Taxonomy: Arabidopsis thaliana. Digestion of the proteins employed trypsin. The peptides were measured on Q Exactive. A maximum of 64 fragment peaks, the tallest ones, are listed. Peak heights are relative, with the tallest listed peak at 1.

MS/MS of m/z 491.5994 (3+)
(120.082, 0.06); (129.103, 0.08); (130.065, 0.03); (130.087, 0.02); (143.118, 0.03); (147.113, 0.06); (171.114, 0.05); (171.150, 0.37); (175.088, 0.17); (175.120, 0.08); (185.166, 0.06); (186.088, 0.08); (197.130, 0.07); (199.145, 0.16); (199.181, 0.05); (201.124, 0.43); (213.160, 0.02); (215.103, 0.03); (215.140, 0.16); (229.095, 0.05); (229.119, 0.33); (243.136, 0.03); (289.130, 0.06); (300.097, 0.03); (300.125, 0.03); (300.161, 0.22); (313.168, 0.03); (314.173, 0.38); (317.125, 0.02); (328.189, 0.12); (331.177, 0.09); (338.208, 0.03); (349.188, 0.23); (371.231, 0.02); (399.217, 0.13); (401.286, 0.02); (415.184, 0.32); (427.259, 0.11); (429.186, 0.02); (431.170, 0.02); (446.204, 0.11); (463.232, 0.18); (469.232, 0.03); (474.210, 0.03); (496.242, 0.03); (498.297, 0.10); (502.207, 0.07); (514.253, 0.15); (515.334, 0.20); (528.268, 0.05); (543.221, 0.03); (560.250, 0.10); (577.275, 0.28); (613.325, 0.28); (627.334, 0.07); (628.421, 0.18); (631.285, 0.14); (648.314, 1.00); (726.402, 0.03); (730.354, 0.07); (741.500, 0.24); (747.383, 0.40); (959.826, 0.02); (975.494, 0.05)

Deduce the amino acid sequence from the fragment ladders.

A neutral mass of 1471.776 Da follows from the precursor at m/z 491.5994 with charge 3+.

The y series is read from the C-terminus and starts from water plus a proton (19.018):
y1 147.113: +128.095 = K
y 349.188: +202.075 = possibly A + M, or D + S
y 463.232: +114.044 = N
y 577.275: +114.043 = N
y 648.314: +71.039 = A
y 747.383: +99.069 = V
y 975.494: +228.111 = possibly D + L/I, or E + V, or M + P
Taking the last y ion from MH+ leaves 497.29 = an unresolved gap

b series | from N-terminus | start H+ (1.007):
b2 199.145: +198.138 = a mass that would fit V + V
b3 314.173: +115.028 = D
b4 427.259: +113.086 = L/I
b5 498.297: +71.038 = A
b6 613.325: +115.028 = D
b7 726.402: +113.077 = L/I

Combined: [198.138 Da]DLADLVANN[202.075 Da]K. These steps give only the mass of each gap. Mass does not tell L from I, so L stands for either.

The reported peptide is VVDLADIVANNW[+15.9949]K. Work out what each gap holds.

- VV: calculated 198.137, observed 198.138
- W[+15.9949]: calculated 202.074, observed 202.075
Calculated mass 1471.767 Da; observed 1471.776 Da.

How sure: 90%
Identified fragments: 129.103 = y1-H2O, 130.087 = y1-NH3, 143.118 = int VA-CO, 147.113 = y1, 171.114 = int VA, 171.150 = a2, 185.166 = int IV-CO, 186.088 = int AN, 199.145 = b2, 201.124 = int DL-CO, 213.160 = int IV, 215.103 = int VD, 229.095 = int NN, 229.119 = int DL, 289.130 = int NW[+15.9949]-CO, 314.173 = b3, 317.125 = int NW[+15.9949], 328.189 = int VDL, 331.177 = y2-H2O, 349.188 = y2, 415.184 = int DLAD, 427.259 = b4, 431.170 = int NNW[+15.9949], 446.204 = y3-NH3, 463.232 = y3, 498.297 = b5, 502.207 = int ANNW[+15.9949], 560.250 = y4-NH3, 577.275 = y4, 613.325 = b6, 631.285 = y5-NH3, 648.314 = y5, 726.402 = b7, 730.354 = y6-NH3, 747.383 = y6, 975.494 = y8